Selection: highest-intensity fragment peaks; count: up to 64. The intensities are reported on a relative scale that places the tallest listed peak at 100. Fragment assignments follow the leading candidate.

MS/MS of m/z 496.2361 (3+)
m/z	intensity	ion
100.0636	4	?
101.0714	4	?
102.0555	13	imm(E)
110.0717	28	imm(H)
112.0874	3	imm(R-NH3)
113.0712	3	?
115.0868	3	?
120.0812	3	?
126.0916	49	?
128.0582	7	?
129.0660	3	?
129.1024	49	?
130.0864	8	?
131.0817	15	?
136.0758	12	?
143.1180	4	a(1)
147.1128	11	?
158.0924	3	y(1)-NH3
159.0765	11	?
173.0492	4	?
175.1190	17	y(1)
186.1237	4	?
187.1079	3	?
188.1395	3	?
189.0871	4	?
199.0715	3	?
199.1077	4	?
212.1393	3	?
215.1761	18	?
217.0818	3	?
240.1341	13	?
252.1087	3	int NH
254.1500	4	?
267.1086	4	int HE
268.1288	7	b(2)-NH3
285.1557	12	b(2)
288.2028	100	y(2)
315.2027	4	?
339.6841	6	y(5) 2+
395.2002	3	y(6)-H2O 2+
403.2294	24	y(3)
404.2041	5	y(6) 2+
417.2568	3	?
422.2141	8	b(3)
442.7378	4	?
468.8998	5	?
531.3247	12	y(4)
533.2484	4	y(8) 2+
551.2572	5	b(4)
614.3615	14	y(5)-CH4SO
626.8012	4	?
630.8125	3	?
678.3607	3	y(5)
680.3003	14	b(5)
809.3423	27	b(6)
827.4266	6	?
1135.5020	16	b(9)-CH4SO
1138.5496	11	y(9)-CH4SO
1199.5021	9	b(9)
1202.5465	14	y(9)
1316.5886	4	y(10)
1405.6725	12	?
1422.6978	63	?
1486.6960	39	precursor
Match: [Acetyl]-KNHEEEM[Oxidation]KDLR
Certainty: 70%
Observed mass: 1485.686 Da

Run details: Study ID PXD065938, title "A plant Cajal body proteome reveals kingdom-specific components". The sample was sourced from Nicotiana benthamiana. Cleavage enzyme: trypsin. The peak lists were processed by MaxQuant, which moves fragments of known charge to their 1+ m/z.